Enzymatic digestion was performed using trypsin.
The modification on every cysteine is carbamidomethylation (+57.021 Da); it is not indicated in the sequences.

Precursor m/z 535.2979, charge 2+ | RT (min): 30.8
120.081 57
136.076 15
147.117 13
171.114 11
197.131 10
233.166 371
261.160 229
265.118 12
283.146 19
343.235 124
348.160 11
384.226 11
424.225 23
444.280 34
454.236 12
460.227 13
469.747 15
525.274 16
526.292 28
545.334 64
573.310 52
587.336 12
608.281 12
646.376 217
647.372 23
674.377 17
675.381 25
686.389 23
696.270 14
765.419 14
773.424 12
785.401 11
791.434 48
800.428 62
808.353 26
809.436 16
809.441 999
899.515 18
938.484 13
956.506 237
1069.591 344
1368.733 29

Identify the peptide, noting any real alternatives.
IFYTTTPVK
Probability: 99%
Other contenders: nothing close

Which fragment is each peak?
{"120.08": "imm F", "136.08": "imm Y", "147.12": "y1+", "197.13": "internal-PV", "233.17": "a2+", "261.16": "b2+", "265.12": "internal-YT", "343.24": "y3+", "424.23": "b3+", "444.28": "y4+", "469.75": "y8-H2O++", "525.27": "b4+", "526.29": "precursor-H2O++", "545.33": "y5+", "646.38": "y6+", "647.37": "y6+ M+1", "791.43": "y7-H2O+", "809.44": "y7+", "938.48": "y8-H2O+", "956.51": "y8+", "1069.59": "precursor+"}

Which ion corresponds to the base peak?
Assignment for m/z 809.441: y7+, i.e. the last 7 residues (YTTTPVK), charge 1+.